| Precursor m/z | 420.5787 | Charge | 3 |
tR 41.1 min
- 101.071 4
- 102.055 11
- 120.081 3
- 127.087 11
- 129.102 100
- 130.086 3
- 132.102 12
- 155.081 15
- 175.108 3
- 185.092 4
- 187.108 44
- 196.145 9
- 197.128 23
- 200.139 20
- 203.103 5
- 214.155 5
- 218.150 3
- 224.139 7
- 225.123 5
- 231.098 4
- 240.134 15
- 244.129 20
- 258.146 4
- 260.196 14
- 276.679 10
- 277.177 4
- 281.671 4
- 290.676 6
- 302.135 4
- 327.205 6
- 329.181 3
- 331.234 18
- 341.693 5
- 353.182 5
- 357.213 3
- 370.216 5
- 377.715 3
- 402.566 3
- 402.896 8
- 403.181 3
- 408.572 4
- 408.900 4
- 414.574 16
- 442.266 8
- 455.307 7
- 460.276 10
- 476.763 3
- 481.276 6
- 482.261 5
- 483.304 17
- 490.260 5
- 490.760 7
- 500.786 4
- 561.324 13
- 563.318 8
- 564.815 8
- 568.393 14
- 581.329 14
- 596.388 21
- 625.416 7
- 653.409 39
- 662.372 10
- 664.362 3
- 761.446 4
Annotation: 101.071 is a1; 102.055 is Imm-E; 132.102 is y1; 214.155 is a2; 224.139 is b2-H2O; 225.123 is b2-NH3; 260.196 is y2; 290.676 is b5-H2O 2+; 302.135 is internal TEA; 329.181 is internal EAK; 331.234 is y3; 341.693 is b6-NH3 2+; 353.182 is b3-H2O; 403.181 is internal TTEA; 414.574 is precursor-H2O 3+; 442.266 is y4-H2O; 460.276 is y4; 481.276 is b4-H2O; 482.261 is b4-NH3; 500.786 is y9-H2O 2+; 561.324 is y5; 564.815 is b10 2+; 581.329 is b5-NH3; 662.372 is y6; 761.446 is y7
Peptide matches:
1. QLEKVTTEAKL (high)
Precursor mass error: +0.8 ppm
Explained intensity: 30%
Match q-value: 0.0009
Protein: Myosin-9 (MYH9, P35579)
Taxon: Homo sapiens
Precursor neutral mass: 1258.714 Da
Likely interfering peptide: RNVIIGPA [z=2] - 187.108 is y2; 244.129 is y3; 357.213 is y4; 483.304 is b4; 596.388 is b5; 653.409 is b6

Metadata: This one is from Homo sapiens. Peptides were generated by digestion with chymotrypsin. The peptide ions were fragmented by HCD; the mass spectrometer was Q Exactive Plus.